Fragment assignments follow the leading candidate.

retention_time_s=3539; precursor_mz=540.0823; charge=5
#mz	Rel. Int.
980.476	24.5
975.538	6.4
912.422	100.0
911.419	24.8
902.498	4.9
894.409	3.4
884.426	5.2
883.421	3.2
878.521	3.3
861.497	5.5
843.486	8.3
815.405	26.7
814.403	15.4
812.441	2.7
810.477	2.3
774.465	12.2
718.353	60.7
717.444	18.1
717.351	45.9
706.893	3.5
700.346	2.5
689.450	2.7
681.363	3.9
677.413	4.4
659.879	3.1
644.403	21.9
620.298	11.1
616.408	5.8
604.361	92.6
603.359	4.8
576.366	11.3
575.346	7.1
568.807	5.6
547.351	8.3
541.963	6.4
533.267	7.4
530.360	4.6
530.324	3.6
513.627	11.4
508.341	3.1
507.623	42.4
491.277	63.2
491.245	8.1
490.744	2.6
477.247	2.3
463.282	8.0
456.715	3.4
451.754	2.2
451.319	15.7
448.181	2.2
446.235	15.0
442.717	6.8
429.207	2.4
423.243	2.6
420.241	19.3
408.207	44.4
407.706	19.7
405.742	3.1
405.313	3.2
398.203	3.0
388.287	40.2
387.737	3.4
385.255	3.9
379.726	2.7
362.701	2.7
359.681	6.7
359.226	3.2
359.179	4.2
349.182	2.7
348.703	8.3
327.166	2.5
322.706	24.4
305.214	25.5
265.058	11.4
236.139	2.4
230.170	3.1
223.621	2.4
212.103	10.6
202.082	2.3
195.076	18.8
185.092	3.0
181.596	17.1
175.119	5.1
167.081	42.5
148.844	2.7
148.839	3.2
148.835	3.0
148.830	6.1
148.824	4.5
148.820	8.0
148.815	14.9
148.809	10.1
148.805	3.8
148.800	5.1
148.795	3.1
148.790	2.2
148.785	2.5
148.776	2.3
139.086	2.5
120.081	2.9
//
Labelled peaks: [(175.119, "y1"), (223.621, "y4++"), (305.214, "cleaved tag"), (349.182, "y3"), (359.179, "y7++"), (407.706, "y8++"), (420.241, "b1"), (429.207, "y4-NH3"), (446.235, "y4"), (463.282, "a2"), (490.744, "y10-H3PO4++"), (491.277, "b2"), (533.267, "y5"), (576.366, "a3"), (604.361, "b3"), (620.298, "y6"), (644.403, "int PNK(tmtpro)"), (689.450, "a4"), (706.893, "y11-H3PO4++"), (717.351, "y7"), (717.444, "b4"), (774.465, "b5"), (812.441, "y13-H3PO4++"), (814.403, "y8"), (843.486, "b6-H2O"), (861.497, "b6"), (883.421, "y9-H3PO4"), (975.538, "b7"), (980.476, "y10-H3PO4")]
Peptide: (tmtpro)-DALLGSNPNK(tmtpro)PS(ph)PPSSPSSR
Conf.: confident, 99%
Modified residues: a TMTpro tag on the N-terminus, a TMTpro tag on K10 and phosphorylation on S12 | Calculated mass: 2695.3828 Da | Backbone bonds with an ion: 14 of 19 | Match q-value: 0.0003 | Residues whose order the peaks leave open: P8-S12

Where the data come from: The specimen is from Mus musculus. Recorded for this sample: strain: Collaborative Cross strains (mixed in multiplex); material: heart; treatment: fasted 6 hours; extract: Fe-NTA phosphopeptide enrichment; multiplexed samples: male and female mice of 58 Collaborative Cross strains plus pooled reference. Proteolysis: trypsin. Which fragmentation method? HCD.